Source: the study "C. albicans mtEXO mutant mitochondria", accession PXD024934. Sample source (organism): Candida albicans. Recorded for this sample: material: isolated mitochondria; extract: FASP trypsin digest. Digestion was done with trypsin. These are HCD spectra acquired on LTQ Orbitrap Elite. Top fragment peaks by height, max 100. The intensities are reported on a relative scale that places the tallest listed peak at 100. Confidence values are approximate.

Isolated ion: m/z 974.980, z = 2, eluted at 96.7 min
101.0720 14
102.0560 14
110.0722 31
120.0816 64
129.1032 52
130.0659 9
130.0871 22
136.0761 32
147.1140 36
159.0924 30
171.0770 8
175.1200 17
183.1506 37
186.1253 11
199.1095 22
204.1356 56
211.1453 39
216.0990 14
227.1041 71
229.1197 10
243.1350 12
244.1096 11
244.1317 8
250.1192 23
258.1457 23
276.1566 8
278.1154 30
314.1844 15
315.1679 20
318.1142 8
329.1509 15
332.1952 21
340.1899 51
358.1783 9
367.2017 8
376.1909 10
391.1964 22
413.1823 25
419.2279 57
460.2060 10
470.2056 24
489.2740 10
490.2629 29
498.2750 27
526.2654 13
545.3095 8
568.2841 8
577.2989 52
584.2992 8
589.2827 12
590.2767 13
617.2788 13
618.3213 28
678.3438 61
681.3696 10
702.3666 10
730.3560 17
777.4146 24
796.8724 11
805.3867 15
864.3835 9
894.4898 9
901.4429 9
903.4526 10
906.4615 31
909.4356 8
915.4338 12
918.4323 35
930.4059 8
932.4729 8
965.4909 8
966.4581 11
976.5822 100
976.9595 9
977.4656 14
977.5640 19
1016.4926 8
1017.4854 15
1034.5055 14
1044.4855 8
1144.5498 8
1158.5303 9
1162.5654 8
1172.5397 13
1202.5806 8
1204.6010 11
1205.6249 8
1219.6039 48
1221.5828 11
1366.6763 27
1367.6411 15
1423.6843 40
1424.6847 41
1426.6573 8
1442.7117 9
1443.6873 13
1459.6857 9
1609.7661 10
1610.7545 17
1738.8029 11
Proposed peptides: {"LPEWGFGQQEVTSASQGK": "99%"}
PTMs: none
Formula: C86H129N23O29
Intensity explained: 65%
Backbone bonds with an ion: 17 of 17
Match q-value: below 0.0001
Measured neutral mass: 1947.945 Da
Order taken from the database: none
Labelled peaks: 147.11 y1 +K | 204.14 y2 +G | 332.20 y3 +Q | 419.23 y4 +S | 490.26 y5 +A | 577.30 y6 +S | 678.34 y7 +T | 777.41 y8 +V | 906.46 y9 +E | 1034.51 y10 +Q | 1162.57 y11 +Q | 1219.60 y12 +G | 1366.68 y13 +F | 1423.68 y14 +G | 1609.77 y15 +W | 805.39 y15(2+) | 1738.80 y16 +E | 918.43 y17(2+) +P | 211.15 b2 +LP | 340.19 b3 +E | 526.27 b4 +W | 730.36 b6 +GF | 915.43 b8 +GQ | 1172.54 b10 +QE | 1459.69 b13 +VTS | 129.10 y1-H2O | 130.09 y1-NH3 | 186.13 y2-H2O | 314.18 y3-H2O | 315.17 y3-NH3 | 1016.49 y10-H2O | 1017.49 y10-NH3 | 1144.55 y11-H2O | 1202.58 y12-NH3 | 796.87 y15-NH3(2+) | 909.44 y17-H2O(2+) | 183.15 a2 | 498.28 a4 | 702.37 a6 | 966.46 p-NH3(2+) | 199.11 internal PE-CO | 216.10 internal SQ | 227.10 internal PE | 229.12 internal EV | 244.11 internal WG | 413.18 internal PEW | 470.21 internal PEWG | 101.07 immonium Q | 102.06 immonium E | 120.08 immonium F | 159.09 immonium W | 1424.68 y14 isotope